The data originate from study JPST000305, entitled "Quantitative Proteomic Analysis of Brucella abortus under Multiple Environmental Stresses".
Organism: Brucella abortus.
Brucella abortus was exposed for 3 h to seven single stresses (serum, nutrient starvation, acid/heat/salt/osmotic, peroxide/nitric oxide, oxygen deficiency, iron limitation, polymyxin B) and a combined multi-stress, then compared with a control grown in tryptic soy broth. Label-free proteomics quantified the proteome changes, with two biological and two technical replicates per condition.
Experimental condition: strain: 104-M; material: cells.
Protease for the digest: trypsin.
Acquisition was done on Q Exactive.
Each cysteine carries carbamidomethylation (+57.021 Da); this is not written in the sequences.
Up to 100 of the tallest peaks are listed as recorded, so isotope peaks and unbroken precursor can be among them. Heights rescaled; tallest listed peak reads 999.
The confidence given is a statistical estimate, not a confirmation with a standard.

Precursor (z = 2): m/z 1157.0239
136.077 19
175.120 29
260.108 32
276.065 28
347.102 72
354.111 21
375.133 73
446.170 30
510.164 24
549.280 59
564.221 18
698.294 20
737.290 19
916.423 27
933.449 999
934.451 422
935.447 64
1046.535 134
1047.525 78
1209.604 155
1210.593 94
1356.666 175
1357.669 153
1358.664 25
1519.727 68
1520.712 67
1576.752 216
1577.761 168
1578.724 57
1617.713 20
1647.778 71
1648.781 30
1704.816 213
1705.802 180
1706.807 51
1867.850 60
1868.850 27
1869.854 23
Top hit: VCDAYGAGYFYIPGTETCLR
Estimated probability: 0.99
PTMs: only the fixed ones | Molecular formula: C103H149N25O32S2 | Precursor error: +3.9 ppm | Backbone bonds with an ion: 13 of 19 | Precursor neutral mass: 2312.033 Da
Explained peaks: 136.077 imm. Y, 175.120 y1, 260.108 b2, 276.065 internal CD, 347.102 internal CDA, 375.133 b3, 446.170 b4, 510.164 internal CDAY, 549.280 y4, 737.290 b7, 916.423 y8-NH3, 933.449 y8, 934.451 y8 13C, 935.447 y8 13C2, 1046.535 y9, 1209.604 y10, 1356.666 y11, 1357.669 y11 13C, 1358.664 y11 13C2, 1519.727 y12, 1576.752 y13, 1577.761 y13 13C, 1617.713 b15-H2O, 1647.778 y14, 1648.781 y14 13C, 1704.816 y15, 1867.850 y16, 1868.850 y16 13C, 1869.854 y16 13C2